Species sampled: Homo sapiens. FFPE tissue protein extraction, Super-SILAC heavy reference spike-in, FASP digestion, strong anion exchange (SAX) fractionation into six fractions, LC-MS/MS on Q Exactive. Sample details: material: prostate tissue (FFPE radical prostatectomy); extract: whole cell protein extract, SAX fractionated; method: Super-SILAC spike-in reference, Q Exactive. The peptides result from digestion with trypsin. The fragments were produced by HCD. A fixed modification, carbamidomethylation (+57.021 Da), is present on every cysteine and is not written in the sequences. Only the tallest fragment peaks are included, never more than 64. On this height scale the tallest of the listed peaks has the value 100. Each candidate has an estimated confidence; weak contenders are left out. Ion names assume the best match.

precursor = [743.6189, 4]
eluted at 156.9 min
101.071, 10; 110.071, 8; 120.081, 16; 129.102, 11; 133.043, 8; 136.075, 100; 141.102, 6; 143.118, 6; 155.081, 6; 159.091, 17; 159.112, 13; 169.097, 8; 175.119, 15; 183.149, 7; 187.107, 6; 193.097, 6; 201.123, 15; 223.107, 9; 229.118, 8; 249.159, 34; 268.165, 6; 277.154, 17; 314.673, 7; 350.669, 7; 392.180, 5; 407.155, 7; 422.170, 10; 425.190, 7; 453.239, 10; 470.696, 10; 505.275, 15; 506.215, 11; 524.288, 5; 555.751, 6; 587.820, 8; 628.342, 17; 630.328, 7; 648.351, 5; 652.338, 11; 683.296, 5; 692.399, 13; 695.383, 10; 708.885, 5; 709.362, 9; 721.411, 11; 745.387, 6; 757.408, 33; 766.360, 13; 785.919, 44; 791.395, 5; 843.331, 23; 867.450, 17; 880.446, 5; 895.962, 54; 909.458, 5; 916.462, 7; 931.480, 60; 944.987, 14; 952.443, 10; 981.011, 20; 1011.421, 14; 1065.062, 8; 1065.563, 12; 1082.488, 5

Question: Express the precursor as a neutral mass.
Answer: 2970.446 Da, where the mass equals 4 times (m/z − 1.00728).

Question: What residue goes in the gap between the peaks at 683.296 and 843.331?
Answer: The residue mass of cysteine (C) with carbamidomethylation is 160.031, which matches the gap of 160.035.

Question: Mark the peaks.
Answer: {"136.075": "Imm-Y", "931.480": "y16++", "895.962": "y15++", "785.919": "y13++", "249.159": "a2+", "757.408": "y12++", "843.331": "b6+", "981.011": "y17++", "277.154": "b2+", "867.450": "y14++", "175.119": "y1+", "505.275": "y12+++", "1011.421": "b8+", "1065.563": "y19++ 13C", "721.411": "y5+", "652.338": "y10++", "101.071": "Imm-Q", "1065.062": "y19++", "169.097": "int(PA)", "587.820": "y9++", "133.043": "Imm-C(cam)", "407.155": "int(YDQ)", "916.462": "y7-NH3+", "141.102": "int(PA-CO)", "155.081": "int(GP)", "268.165": "int(PAV)", "524.288": "y13+++", "683.296": "b5+", "392.180": "int(IYD)", "708.885": "y11++"}

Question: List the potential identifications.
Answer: YIYDQCPAVAGYGPIEQLPDYNRIR, 99%

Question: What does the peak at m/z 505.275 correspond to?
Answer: Ion y12+++ is the peak at m/z 505.275: the last 12 residues (PIEQLPDYNRIR), charge 3+.

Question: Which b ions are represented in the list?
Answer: b2, b5, b6 and b8.